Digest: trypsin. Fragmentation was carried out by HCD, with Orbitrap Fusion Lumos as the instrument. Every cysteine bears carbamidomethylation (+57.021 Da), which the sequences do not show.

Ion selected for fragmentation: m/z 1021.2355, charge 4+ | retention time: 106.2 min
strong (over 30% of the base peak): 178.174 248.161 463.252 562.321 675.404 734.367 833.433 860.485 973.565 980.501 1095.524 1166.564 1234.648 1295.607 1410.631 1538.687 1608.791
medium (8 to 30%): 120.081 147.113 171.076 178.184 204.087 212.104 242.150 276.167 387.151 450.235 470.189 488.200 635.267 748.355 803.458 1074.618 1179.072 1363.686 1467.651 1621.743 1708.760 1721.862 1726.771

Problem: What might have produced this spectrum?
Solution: [Gln->pyro-Glu]-QPLQFHVFDAEDGATSPSSDTFLGSTECTLGQIVSQTK
Match confidence: 0.99
Alternative assignments: nothing close

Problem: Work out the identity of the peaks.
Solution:
120.08,Imm-F
147.11,y1
242.15,int LQ
248.16,y2
387.15,int PSSD
450.24,b4
463.25,y4
488.20,int PSSDT
562.32,y5
635.27,int PSSDTF
675.40,y6
734.37,b6
803.46,y7
833.43,b7
860.49,y8
973.57,y9
980.50,b8
1074.62,y10
1095.52,b9
1166.56,b10
1234.65,y11
1295.61,b11
1363.69,y12
1410.63,b12
1467.65,b13
1538.69,b14
1608.79,y15
1621.74,b15-18
1708.76,b16-18
1721.86,y16
1726.77,b16

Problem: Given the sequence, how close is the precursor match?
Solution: The mass error is +5.6 ppm, as the calculated m/z is 1021.2297.

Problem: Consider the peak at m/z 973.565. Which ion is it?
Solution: Ion: y9. m/z: 973.565. Corresponds to the last 9 residues (LGQIVSQTK), charge 1+.

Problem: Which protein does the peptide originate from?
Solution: Copine-6 (Cpne6, Q9Z140, Mus musculus), residues 85 to 122.